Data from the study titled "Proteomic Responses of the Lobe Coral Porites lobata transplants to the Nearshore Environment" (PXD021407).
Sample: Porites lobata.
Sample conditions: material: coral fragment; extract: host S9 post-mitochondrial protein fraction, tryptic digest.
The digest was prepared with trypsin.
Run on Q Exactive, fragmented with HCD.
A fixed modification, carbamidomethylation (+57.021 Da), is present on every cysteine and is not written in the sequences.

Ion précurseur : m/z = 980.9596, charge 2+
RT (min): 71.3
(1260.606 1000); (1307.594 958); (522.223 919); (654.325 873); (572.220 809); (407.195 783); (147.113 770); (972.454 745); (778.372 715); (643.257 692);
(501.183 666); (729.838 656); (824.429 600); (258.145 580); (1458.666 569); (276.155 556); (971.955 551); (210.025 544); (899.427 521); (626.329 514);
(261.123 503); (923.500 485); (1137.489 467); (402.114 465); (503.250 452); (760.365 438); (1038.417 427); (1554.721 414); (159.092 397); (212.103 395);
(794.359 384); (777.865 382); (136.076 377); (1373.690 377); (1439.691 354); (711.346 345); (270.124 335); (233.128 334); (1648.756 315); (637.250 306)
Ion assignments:
mz,ion
407.195,y3
147.113,y1
972.454,prec-NH3++
778.372,b13++ isotope
729.838,y12++
258.145,y2-H2O
1458.666,y12
276.155,y2
971.955,prec-H2O++
899.427,y15++
261.123,b2
503.250,b4
1554.721,b13
159.092,W immonium
794.359,y13++
777.865,b13++
136.076,Y immonium
233.128,a2
Candidate: YPIEHGIVTNWDEMEK (likely) / YPIEHGIVTNWEDMEK (unlikely)